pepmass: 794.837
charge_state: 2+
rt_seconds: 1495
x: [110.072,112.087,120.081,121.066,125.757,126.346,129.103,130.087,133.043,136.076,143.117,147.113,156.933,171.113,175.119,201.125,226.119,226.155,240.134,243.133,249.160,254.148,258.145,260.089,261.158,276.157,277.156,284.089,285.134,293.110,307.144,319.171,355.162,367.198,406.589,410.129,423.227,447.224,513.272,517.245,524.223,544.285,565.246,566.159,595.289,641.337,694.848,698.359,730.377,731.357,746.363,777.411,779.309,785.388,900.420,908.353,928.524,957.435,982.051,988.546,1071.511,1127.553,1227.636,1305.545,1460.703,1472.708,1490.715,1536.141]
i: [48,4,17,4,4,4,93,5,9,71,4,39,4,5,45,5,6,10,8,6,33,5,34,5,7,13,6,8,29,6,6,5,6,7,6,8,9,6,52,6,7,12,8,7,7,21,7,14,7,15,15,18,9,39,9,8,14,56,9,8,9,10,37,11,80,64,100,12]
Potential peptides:
#1 EGDC(cam)GLGDSGPPGASGR	0.99
Modifications: carbamidomethylation on C4
Elemental formula: C61H97N21O27S
Bonds covered: 10 of 16
Neutral mass: 1587.659 Da
Order taken from the database: E1-C4, G5-L6, G13-A14, S15-G16
Fragment ions:
- y1, 175.12
- y3, 319.17
- y5, 447.22
- y6, 544.29
- y7, 641.34
- y8, 698.36
- y9, 785.39
- y10, 900.42
- y11, 957.44
- y13, 1127.55
- b3-H2O, 284.09
- immonium R-NH3, 112.09
- immonium C(cam), 133.04

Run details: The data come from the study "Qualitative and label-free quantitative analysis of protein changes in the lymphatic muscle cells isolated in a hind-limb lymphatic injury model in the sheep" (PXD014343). Source organism: Ovis aries. Conditions of this sample: material: primary lymphatic muscle cells (cultured); medium: DMEM high glucose with 10% fetal bovine serum; pooling: cells pooled from three sheep by leg of origin. Enzymatic digestion was performed using trypsin. Run on Q Exactive.